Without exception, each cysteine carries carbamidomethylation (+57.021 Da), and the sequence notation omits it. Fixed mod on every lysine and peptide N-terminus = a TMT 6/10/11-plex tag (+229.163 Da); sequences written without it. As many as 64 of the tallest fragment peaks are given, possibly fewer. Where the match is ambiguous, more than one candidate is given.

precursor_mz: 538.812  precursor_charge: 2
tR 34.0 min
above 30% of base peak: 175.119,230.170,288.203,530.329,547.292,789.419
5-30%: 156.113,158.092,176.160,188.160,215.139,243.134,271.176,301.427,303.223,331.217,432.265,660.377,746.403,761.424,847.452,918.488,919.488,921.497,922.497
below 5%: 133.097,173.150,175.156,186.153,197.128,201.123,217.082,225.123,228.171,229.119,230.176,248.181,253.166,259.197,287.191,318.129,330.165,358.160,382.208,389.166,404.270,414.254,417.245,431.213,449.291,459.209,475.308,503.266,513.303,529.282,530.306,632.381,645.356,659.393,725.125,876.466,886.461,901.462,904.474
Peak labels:
m/z 175.12: y1 +R
m/z 288.20: y2 +I
m/z 417.25: y3 +E
m/z 530.33: y4 +L
m/z 645.36: y5 +D
m/z 746.40: y6 +T
m/z 331.22: b1 +T
m/z 432.27: b2 +T
m/z 547.29: b3 +D
m/z 660.38: b4 +L
m/z 789.42: b5 +E
m/z 158.09: y1-NH3
m/z 271.18: y2-NH3
m/z 513.30: y4-NH3
m/z 414.25: b2-H2O
m/z 529.28: b3-H2O
m/z 303.22: a1
m/z 404.27: a2
m/z 632.38: a4
m/z 761.42: a5
m/z 201.12: int. DL-CO
m/z 215.14: int. LE-CO
m/z 217.08: int. TD
m/z 225.12: int. LE-H2O
m/z 229.12: int. DL
m/z 243.13: int. LE
m/z 330.17: int. TDL
m/z 358.16: int. DLE
m/z 459.21: int. TDLE
m/z 230.17: cleaved tag
Proposed peptide: TTDLEIR, probability 0.99
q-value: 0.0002 | Source protein: Catenin delta-2 (Ctnnd2, O35927) | Species: Mus musculus | Neutral mass: 1075.609 Da

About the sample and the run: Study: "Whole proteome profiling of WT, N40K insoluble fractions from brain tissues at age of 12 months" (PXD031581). organism=Mus musculus. Sample conditions: run type: fraction series; material: hippocampus; time: 12 months of age; extract: RIPA-insoluble fraction (8 M urea, 2% SDS); tmt mix: wild type and N40K transgenic; fraction: 28. The peptides result from digestion with trypsin. How were the spectra acquired? On Q Exactive HF, using HCD.